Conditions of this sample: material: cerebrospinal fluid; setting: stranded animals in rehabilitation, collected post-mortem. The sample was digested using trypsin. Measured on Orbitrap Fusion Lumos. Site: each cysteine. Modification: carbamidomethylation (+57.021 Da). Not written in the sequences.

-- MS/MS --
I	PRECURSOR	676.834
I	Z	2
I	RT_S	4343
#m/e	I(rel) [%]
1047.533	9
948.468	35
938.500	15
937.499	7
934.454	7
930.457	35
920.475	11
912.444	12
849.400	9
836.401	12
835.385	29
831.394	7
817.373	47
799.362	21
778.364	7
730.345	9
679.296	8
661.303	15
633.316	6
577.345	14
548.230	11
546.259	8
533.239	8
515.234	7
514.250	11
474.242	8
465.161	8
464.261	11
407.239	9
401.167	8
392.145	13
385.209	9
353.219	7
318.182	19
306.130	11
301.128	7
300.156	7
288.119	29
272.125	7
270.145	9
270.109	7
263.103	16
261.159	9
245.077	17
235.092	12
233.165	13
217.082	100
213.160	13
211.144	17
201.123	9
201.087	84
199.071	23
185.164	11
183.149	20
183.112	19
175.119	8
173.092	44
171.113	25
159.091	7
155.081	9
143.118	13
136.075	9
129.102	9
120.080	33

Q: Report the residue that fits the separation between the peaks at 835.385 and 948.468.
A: The gap comes to 113.083. The residue that fits is leucine or isoleucine (L/I), residue mass 113.084.

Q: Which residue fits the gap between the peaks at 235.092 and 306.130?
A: Gap of 71.038 observed, consistent with residue mass 71.037 for alanine (A).

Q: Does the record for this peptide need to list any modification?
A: None.

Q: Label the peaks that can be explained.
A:
y2 +ES: 235.092
y3 +A: 306.130
b2 +IG: 171.113
b4 +VD: 385.209
b5 +E: 514.250
b8 +FSS: 835.385
b9 +L: 948.468
b10 +V: 1047.533
y2-H2O: 217.082
y3-H2O: 288.119
b7-H2O: 730.345
b8-H2O: 817.373
b9-H2O: 930.457
a2: 143.118
a9: 920.475
int(GVD): 272.125
int(VAE): 300.156
int(DEF): 392.145
int(GVDE): 401.167
imm. F: 120.080

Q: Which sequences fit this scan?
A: IGVDEFSSLVAES
Reliability: confident

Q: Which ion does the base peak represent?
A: Ion: y2-H2O. m/z: 217.082. Corresponds to the last 2 residues (ES), charge 1+ after loss of water.

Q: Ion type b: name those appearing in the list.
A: b2, b4, b5, b8, b9 and b10.

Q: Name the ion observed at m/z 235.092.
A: m/z 235.092 corresponds to y2, i.e. the last 2 residues (ES), charge 1+.

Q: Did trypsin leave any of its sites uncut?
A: None were missed.